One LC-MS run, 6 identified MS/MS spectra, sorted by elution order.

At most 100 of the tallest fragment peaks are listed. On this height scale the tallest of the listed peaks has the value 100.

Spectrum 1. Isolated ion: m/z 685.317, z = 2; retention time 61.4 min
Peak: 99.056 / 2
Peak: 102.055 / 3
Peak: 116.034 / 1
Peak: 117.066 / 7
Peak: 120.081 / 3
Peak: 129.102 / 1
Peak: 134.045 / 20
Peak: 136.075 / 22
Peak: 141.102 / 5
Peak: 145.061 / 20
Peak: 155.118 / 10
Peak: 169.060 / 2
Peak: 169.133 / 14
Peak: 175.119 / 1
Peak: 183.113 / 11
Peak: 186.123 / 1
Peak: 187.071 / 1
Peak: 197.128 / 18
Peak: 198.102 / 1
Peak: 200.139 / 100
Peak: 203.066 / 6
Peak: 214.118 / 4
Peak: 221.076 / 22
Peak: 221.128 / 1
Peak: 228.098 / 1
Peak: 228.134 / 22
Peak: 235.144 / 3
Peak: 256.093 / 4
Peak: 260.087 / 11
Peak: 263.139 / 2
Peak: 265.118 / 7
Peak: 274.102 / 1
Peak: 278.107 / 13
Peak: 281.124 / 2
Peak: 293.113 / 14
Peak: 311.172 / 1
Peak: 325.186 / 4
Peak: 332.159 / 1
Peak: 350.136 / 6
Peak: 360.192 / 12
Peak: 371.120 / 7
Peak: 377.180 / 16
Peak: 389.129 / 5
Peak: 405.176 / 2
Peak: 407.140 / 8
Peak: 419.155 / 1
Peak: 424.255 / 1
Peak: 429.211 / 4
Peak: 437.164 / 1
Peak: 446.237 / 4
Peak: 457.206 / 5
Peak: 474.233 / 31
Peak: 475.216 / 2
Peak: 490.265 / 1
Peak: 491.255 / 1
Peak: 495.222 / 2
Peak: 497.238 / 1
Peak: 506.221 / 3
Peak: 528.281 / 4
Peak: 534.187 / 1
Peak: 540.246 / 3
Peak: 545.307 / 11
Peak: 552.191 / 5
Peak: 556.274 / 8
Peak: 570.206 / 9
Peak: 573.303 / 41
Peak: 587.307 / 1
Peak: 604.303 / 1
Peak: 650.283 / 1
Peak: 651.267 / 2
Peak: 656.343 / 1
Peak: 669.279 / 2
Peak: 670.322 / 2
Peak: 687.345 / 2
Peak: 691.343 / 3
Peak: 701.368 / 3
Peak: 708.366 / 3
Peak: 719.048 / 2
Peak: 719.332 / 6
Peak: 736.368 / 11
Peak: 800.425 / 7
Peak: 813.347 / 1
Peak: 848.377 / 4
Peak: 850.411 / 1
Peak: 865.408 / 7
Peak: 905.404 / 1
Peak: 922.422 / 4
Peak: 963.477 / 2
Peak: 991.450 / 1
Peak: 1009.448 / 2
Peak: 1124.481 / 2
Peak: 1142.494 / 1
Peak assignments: {"134.045": "y1 +D", "221.076": "y2 +S", "407.140": "y4 +EG", "570.206": "y5 +Y", "669.279": "y6 +V", "1142.494": "y10", "228.134": "b2 +NI", "325.186": "b3 +P", "424.255": "b4 +V", "701.368": "b6 +YN", "800.425": "b7 +V", "963.477": "b8 +Y", "116.034": "y1-H2O", "203.066": "y2-H2O", "260.087": "y3-H2O", "389.129": "y4-H2O", "552.191": "y5-H2O", "651.267": "y6-H2O", "1124.481": "y10-H2O", "200.139": "a2", "117.066": "int GS-CO", "145.061": "int GS", "169.060": "int EG-H2O", "169.133": "int PV-CO", "186.123": "int NV-CO", "187.071": "int EG", "197.128": "int PV", "214.118": "int NV", "235.144": "int VY-CO", "256.093": "int EGS-H2O", "263.139": "int VY", "265.118": "int YE-CO", "274.102": "int EGS", "293.113": "int YE", "350.136": "int YEG", "360.192": "int PVY", "377.180": "int VYN", "437.164": "int YEGS", "474.233": "int PVYN", "506.221": "int NVYE", "540.246": "int YNVY", "573.303": "int PVYNV", "736.368": "int PVYNVY", "102.055": "imm E", "136.075": "imm Y"}
Proposed peptide: NIPVYNVYEGSD (very high)
Matched intensity: 76%
Bond coverage: 8 of 11
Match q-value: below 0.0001
Stretches of unproven order: N1-I2, Y5-N6, E9-G10

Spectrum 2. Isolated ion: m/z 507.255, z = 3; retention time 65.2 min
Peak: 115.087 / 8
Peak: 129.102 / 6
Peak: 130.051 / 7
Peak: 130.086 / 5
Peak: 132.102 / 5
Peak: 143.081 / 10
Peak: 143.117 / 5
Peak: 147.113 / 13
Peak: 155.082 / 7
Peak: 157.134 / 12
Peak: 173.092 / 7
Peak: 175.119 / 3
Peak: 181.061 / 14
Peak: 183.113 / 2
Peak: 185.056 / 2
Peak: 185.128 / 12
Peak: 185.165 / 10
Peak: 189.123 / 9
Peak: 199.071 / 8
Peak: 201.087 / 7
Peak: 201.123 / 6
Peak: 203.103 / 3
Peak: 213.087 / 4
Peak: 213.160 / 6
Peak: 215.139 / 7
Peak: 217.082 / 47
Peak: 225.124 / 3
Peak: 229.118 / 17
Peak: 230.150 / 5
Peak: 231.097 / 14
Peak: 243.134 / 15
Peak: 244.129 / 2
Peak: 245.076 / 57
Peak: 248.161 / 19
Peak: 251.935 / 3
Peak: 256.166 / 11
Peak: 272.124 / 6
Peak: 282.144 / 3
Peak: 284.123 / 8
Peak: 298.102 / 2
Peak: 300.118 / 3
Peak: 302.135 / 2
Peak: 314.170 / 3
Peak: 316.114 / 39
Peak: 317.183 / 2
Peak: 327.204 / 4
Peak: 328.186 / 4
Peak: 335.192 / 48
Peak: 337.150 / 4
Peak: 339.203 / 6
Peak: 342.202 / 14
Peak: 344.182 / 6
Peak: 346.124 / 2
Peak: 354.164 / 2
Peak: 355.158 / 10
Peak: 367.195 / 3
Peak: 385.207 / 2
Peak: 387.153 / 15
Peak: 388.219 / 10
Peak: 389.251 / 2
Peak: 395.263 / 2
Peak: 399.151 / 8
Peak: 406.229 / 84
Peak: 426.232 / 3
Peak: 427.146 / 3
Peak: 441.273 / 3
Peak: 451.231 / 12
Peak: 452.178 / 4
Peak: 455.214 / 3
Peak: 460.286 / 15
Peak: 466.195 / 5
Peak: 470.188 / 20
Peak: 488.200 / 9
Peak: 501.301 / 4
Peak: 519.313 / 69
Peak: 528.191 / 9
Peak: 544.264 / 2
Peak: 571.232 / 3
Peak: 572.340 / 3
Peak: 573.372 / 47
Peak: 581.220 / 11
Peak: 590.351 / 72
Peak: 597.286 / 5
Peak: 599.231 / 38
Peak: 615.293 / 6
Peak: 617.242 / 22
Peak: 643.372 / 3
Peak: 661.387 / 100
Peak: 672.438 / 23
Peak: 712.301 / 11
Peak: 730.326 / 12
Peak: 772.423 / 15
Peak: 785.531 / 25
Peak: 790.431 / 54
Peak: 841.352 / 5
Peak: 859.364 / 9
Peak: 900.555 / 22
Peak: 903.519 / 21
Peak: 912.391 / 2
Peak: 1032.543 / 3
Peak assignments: {"147.113": "y1 +K", "248.161": "y2 +T", "335.192": "y3 +S", "406.229": "y4 +A", "519.313": "y5 +I", "590.351": "y6 +A", "661.387": "y7 +A", "790.431": "y8 +E", "903.519": "y9 +L", "245.076": "b2 +DE", "316.114": "b3 +A", "387.153": "b4 +A", "488.200": "b5 +T", "617.242": "b6 +E", "730.326": "b7 +L", "859.364": "b8 +E", "129.102": "y1-H2O", "130.086": "y1-NH3", "230.150": "y2-H2O", "317.183": "y3-H2O", "388.219": "y4-H2O", "501.301": "y5-H2O", "572.340": "y6-H2O", "643.372": "y7-H2O", "772.423": "y8-H2O", "298.102": "b3-H2O", "470.188": "b5-H2O", "599.231": "b6-H2O", "841.352": "b8-H2O", "912.391": "b9-H2O", "217.082": "a2", "115.087": "int AA-CO", "143.081": "int AA", "155.082": "int AT-H2O", "157.134": "int AI-CO", "173.092": "int AT", "185.128": "int AI", "201.087": "int EA", "203.103": "int TE-CO", "213.087": "int TE-H2O", "215.139": "int EL-CO", "225.124": "int EL-H2O", "231.097": "int TE", "243.134": "int EL", "244.129": "int AAT", "256.166": "int AAI", "272.124": "int EAA", "284.123": "int ATE-H2O", "302.135": "int ATE", "314.170": "int LEA", "327.204": "int AAIA", "344.182": "int TEL", "385.207": "int LEAA"}
Proposed peptide: DEAATELEAAIASTK (very high)
Matched intensity: 72%
Bond coverage: 13 of 14
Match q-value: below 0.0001
Stretches of unproven order: D1-E2
Probable co-eluting peptide: IDLVLATIR, 2+, precursor 507.32. Ions: y1 175.119, b2 229.118, b3 342.202, y3 389.251, b4 441.273, y4 460.286, y5 573.372, y6 672.438, y8 900.555

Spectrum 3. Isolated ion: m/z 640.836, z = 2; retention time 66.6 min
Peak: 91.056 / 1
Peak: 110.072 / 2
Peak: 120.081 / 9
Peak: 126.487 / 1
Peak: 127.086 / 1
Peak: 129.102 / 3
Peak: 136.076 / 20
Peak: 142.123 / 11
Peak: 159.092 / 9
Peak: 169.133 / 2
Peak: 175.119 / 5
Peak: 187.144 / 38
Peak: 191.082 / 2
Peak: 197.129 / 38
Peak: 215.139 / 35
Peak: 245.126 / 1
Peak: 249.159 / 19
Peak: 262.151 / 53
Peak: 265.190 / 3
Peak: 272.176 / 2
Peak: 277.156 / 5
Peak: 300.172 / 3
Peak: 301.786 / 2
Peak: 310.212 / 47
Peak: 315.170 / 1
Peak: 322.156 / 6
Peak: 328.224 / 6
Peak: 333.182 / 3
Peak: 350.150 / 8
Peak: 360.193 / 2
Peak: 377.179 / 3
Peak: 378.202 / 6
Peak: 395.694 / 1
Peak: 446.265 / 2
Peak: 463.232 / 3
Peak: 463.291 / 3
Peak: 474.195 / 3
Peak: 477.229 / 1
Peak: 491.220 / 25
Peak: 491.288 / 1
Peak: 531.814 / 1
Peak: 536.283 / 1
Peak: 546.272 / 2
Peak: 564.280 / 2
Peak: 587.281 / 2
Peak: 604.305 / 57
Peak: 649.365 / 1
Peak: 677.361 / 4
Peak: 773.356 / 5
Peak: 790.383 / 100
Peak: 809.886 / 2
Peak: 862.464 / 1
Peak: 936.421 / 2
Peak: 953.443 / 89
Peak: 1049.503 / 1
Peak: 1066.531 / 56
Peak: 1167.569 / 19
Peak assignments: {"175.119": "y1 +R", "262.151": "y2 +S", "377.179": "y3 +D", "491.220": "y4 +N", "604.305": "y5 +L", "790.383": "y6 +W", "395.694": "y6²⁺", "953.443": "y7 +Y", "477.229": "y7²⁺", "1066.531": "y8 +L", "1167.569": "y9 +T", "215.139": "b2 +IT", "328.224": "b3 +L", "491.288": "b4 +Y", "677.361": "b5 +W", "245.126": "y2-NH3", "474.195": "y4-NH3", "587.281": "y5-NH3", "773.356": "y6-NH3", "936.421": "y7-NH3", "1049.503": "y8-NH3", "197.129": "b2-H2O", "310.212": "b3-H2O", "187.144": "a2", "463.291": "a4", "249.159": "int LY-CO", "272.176": "int WL-CO", "277.156": "int LY", "300.172": "int WL", "322.156": "int YW-CO", "350.150": "int YW", "360.193": "int TLY-H2O", "378.202": "int TLY", "463.232": "int LYW", "564.280": "int TLYW", "136.076": "imm Y", "159.092": "imm W"}
Proposed peptide: ITLYWLNDSR (very high)
Matched intensity: 93%
Bond coverage: 9 of 9
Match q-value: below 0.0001
Stretches of unproven order: none

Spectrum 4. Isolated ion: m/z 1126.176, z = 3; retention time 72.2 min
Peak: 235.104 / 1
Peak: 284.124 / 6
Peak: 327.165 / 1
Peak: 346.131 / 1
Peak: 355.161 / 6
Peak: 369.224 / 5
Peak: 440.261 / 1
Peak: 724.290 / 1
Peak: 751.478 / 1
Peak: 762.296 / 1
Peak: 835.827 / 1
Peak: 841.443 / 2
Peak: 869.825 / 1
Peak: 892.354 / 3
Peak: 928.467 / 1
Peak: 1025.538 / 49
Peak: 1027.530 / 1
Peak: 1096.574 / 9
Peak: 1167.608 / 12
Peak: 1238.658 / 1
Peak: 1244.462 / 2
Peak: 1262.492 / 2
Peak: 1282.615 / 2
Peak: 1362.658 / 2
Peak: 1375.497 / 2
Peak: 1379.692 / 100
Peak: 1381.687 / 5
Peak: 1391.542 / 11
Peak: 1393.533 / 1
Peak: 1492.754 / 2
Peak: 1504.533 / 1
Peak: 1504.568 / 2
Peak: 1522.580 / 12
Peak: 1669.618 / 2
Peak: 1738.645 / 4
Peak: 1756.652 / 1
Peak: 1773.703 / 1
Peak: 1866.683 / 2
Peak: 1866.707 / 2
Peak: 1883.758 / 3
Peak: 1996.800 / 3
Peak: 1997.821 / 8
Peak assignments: {"369.224": "y3 +PPR", "440.261": "y4 +A", "841.443": "y8", "928.467": "y9 +S", "1025.538": "y10 +P", "1096.574": "y11 +A", "1167.608": "y12 +A", "1282.615": "y13 +D", "1379.692": "y14 +P", "1492.754": "y15 +I", "235.104": "b2 +FS", "892.354": "b7", "1262.492": "b11", "1391.542": "b12 +E", "1522.580": "b13 +M", "1669.618": "b14 +F", "1756.652": "b15 +S", "1997.821": "b17 +QI", "1362.658": "y14-NH3", "1244.462": "b11-H2O", "1504.568": "b13-H2O", "1738.645": "b15-H2O", "869.825": "b15-H2O²⁺", "1866.707": "b16-H2O", "284.124": "int PDA", "327.165": "int AAPS", "355.161": "int PDAA"}
Proposed peptide: FSEEFDHPSADEMFSQIPDAAPSSSLNAPPR (very high)
Matched intensity: 90%
Bond coverage: 17 of 30
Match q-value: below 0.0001
Stretches of unproven order: F1-S2, E3-H7, P8-D11, S24-N27, P29-R31

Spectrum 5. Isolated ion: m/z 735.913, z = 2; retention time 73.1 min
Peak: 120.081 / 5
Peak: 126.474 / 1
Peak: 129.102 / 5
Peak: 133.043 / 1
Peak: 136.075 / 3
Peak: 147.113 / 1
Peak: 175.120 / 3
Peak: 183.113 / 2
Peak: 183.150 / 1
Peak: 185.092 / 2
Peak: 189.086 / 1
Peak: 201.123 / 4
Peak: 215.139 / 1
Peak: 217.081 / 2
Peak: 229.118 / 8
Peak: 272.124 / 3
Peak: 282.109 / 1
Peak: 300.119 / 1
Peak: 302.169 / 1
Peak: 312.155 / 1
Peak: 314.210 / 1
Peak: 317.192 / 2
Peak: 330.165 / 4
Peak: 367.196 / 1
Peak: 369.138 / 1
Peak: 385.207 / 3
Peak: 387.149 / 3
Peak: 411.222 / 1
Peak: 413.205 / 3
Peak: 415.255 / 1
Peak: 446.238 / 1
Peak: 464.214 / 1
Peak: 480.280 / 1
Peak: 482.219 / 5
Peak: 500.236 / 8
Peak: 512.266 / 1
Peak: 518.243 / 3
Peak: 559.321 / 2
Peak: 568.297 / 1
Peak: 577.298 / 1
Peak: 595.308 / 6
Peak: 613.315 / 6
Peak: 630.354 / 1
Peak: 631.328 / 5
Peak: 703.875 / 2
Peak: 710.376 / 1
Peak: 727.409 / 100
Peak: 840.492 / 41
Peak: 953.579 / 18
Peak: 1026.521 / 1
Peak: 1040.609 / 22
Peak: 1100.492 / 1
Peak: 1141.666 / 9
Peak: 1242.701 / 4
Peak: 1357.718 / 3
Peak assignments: {"175.120": "y1 +R", "317.192": "y3 +AA", "446.238": "y4 +E", "559.321": "y5 +I", "630.354": "y6 +A", "727.409": "y7 +P", "840.492": "y8 +L", "953.579": "y9 +L", "1040.609": "y10 +S", "1141.666": "y11 +T", "1242.701": "y12 +T", "1357.718": "y13 +D", "229.118": "b2 +ID", "330.165": "b3 +T", "518.243": "b5 +TS", "631.328": "b6 +L", "710.376": "y7-NH3", "312.155": "b3-H2O", "413.205": "b4-H2O", "500.236": "b5-H2O", "613.315": "b6-H2O", "201.123": "a2", "302.169": "a3", "189.086": "int TS", "217.081": "int DT", "272.124": "int EAA", "385.207": "int AIEA", "411.222": "int PAIE", "415.255": "int TSLL"}
Proposed peptide: IDTTSLLPAIEAAR (very high)
Matched intensity: 83%
Bond coverage: 12 of 13
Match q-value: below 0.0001
Stretches of unproven order: none

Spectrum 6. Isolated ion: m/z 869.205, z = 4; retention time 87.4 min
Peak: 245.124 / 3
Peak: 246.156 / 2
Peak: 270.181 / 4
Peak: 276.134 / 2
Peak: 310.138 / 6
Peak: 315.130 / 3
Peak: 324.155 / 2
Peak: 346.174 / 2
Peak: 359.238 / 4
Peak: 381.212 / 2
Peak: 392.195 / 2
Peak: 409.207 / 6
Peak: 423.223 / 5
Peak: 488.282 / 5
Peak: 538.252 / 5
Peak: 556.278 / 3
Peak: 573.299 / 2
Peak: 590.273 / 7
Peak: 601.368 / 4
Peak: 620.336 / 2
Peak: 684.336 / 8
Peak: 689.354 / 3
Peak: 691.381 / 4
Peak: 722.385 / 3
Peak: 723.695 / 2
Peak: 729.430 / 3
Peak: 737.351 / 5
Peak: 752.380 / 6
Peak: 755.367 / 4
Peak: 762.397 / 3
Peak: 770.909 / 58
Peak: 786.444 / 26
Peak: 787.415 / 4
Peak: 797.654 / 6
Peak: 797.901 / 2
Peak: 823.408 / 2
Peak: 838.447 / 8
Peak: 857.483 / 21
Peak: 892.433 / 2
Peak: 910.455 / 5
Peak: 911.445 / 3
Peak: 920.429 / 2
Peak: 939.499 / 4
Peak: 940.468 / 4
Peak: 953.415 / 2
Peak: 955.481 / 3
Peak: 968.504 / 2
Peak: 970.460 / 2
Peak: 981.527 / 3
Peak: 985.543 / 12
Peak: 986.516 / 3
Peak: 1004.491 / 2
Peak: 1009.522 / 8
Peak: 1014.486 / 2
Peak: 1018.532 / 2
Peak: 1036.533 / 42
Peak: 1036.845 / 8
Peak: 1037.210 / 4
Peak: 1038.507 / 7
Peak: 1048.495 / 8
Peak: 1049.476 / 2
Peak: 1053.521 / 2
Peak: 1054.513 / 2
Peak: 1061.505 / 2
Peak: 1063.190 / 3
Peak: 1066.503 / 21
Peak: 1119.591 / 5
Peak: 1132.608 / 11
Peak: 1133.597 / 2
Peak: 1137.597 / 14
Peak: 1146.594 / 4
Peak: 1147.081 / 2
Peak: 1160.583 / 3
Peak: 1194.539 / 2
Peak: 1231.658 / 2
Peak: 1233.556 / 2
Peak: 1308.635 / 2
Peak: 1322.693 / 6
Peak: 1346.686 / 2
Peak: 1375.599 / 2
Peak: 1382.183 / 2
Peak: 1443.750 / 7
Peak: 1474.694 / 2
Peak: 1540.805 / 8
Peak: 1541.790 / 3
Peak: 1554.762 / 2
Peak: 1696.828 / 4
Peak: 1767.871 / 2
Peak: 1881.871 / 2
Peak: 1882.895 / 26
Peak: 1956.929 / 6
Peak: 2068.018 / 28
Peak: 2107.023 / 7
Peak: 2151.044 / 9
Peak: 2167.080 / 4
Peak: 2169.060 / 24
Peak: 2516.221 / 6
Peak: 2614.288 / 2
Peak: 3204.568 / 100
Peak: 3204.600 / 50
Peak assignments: {"620.336": "y5", "691.381": "y6 +A", "838.447": "y7 +F", "939.499": "y8 +T", "1036.533": "y9 +P", "1137.597": "y10 +T", "1322.693": "y12 +GK", "2167.080": "y19", "2516.221": "y22 +SFD", "3204.600": "y28", "270.181": "b3 +VAV", "1038.507": "b28³⁺", "1018.532": "y9-H2O", "1119.591": "y10-H2O", "892.433": "y16-NH3²⁺", "910.455": "b16-NH3²⁺", "1160.583": "b21-NH3²⁺", "346.174": "int PFT"}
Proposed peptide: VAVPPFTFVSFDRPIYEADGKTPTFAMQTLK (high)
Matched intensity: 22%
Bond coverage: 11 of 30
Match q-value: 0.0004
Stretches of unproven order: V1-V3, P4-V9, S10-D12, R13-D19, G20-K21, M27-Q28, T29-K31

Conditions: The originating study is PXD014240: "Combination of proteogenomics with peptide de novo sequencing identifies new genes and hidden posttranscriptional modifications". Origin (species): Sordaria macrospora. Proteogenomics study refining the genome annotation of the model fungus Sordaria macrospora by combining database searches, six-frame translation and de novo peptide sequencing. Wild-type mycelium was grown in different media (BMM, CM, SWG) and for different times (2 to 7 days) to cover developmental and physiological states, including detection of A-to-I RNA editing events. Conditions of this sample: strain: R19027 (wild type); genotype: wild type; genome: PRJNA391581; material: mycelium; time: 7 days; medium: BMM liquid medium; method: trypsin digestion, pH 8. Proteolytic enzyme: trypsin.